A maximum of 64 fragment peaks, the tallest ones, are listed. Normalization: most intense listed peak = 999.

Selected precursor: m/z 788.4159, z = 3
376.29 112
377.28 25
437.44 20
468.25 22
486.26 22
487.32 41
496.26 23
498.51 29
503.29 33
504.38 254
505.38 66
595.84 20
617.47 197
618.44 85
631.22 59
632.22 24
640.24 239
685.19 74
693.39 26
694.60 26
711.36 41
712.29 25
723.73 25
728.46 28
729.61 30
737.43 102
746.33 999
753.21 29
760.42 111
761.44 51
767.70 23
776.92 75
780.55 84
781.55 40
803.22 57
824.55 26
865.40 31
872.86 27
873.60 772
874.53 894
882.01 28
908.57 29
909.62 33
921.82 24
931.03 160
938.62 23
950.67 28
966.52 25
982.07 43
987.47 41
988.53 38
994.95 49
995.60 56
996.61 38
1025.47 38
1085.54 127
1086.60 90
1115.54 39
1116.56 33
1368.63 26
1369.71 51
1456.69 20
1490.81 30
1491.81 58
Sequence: [TMT6plex]-ASDEQIPDPWSQYLQK[TMT6plex]
Probability correct: 0.99
PTMs: a TMT 6/10/11-plex tag on the N-terminus and a TMT 6/10/11-plex tag on K16 | Formula: C101[13C]8H165N23[15N]2O33 | Bonds covered: 10 of 15 | Protein: Trafficking protein particle complex subunit 8 (TRAPPC8, Q9Y2L5) | Order taken from the database: A1-D3, E4-Q5, P7-D8, P9-W10
Peak labels: y10 2+ at 746.33; b6 at 873.60; y2 at 504.38; y8 2+ at 640.24; y3 at 617.47; b8 at 1085.54; y1 at 376.29; b5 at 760.42; b8 13C at 1086.60; y3 13C at 618.44; y4 at 780.55; y2 13C at 505.38; y6 at 995.60; b5 13C at 761.44; y2-NH3 at 487.32; y4 13C at 781.55; y6 13C at 996.61; b3 at 503.29; y10 at 1490.81; y5 at 908.57; b11 2+ at 728.46; b10 at 1368.63; y1 13C at 377.28

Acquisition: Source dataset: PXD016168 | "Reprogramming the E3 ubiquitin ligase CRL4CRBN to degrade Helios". Species sampled: Homo sapiens. Sample conditions: run type: fraction series; strain: Jurkat; material: cells; health: T-cell acute lymphoblastic leukemia cell line; time: 4 hours; tmt channels: vehicle (DMSO) x3, ALV1 1 µM, ALV2 1 µM; fraction: 10. For digestion, trypsin was used. The fragmentation method was CID, and the measurements were made on Orbitrap Fusion Lumos. Expect fragment mass errors of up to 0.5 m/z.